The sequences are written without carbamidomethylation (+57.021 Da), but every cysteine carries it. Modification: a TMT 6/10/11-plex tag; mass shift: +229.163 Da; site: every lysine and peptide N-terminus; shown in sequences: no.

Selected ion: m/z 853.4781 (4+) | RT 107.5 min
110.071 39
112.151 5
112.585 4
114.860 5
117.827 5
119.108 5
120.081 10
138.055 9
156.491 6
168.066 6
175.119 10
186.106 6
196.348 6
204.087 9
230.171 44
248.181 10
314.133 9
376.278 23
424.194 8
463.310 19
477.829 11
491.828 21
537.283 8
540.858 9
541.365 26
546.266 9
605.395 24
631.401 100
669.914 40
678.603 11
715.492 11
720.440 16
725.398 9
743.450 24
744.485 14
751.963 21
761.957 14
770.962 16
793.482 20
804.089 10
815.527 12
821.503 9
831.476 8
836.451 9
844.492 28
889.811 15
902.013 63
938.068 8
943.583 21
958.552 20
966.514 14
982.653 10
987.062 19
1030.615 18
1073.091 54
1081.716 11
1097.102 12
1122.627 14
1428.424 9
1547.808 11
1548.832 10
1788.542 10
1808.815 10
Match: QKPGIVQETTFDLGGDVHSGAALPASK - 99%
Share of listed intensity explained: 67%
Backbone bonds with an ion: 20 of 26
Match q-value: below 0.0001
Stretches of unproven order: Q1-K2, P3-I5, G15-D16, G20-A21, P24-A25
Labelled peaks:
110.071,H immonium
120.081,F immonium
230.171,intact tag
376.278,y1
463.310,y2
491.828,b5^2
541.365,b6^2
605.395,b7^2
631.401,y4
669.914,b8^2
715.492,b2
720.440,b9^2
744.485,y5
761.957,b10-18^2
770.962,b10^2
815.527,y6
844.492,b11^2
889.811,b22^3
902.013,b12^2
943.583,y8
958.552,b13^2
982.653,b5
987.062,b14^2
1030.615,y9
1073.091,b16^2
1081.716,b6
1122.627,b17^2

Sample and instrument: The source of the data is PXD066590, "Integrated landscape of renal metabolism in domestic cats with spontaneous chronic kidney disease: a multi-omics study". Sample: Felis catus. The sample: material: kidney medulla. Protease: trypsin. Spectra were acquired on Orbitrap Fusion Lumos.